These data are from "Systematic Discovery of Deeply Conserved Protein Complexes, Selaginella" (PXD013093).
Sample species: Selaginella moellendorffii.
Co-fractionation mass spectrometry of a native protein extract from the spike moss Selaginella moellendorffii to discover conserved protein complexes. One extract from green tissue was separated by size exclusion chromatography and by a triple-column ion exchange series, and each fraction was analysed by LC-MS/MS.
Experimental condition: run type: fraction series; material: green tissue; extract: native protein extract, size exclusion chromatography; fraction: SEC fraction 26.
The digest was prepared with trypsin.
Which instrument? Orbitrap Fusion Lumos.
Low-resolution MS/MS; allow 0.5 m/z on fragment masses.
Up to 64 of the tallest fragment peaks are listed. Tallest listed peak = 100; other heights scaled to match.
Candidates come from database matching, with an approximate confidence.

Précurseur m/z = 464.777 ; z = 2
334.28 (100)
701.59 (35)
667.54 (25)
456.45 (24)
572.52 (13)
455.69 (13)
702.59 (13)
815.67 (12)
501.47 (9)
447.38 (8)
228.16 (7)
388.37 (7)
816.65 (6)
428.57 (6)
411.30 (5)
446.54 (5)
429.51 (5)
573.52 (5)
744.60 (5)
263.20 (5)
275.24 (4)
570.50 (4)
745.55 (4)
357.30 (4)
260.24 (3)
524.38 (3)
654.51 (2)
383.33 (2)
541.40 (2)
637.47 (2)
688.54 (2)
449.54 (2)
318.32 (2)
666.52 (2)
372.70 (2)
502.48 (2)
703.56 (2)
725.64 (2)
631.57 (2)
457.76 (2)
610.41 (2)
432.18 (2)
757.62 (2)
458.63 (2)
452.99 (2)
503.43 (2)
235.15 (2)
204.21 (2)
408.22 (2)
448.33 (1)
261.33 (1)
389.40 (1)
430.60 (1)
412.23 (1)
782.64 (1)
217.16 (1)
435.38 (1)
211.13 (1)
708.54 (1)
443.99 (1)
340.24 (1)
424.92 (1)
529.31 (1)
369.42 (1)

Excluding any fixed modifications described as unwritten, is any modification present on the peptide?
No, nothing to report.

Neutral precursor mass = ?
By the relation M = (m/z − 1.00728) × 2, M is 927.539 Da.

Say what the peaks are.
228.16 b2; 275.24 y3; 357.30 b3; 388.37 y4; 389.40 y4 M+1; 411.30 b4-NH3; 412.23 b4-NH3 M+1; 455.69 precursor-H2O(2+); 501.47 y5; 502.48 y5 M+1; 524.38 b5-NH3; 541.40 b5; 572.52 y6; 573.52 y6 M+1; 637.47 b6-NH3; 654.51 b6; 701.59 y7; 702.59 y7 M+1; 815.67 y8; 816.65 y8 M+1

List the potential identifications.
1. INEALLAGK: 99%

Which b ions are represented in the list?
b2, b3, b5 and b6.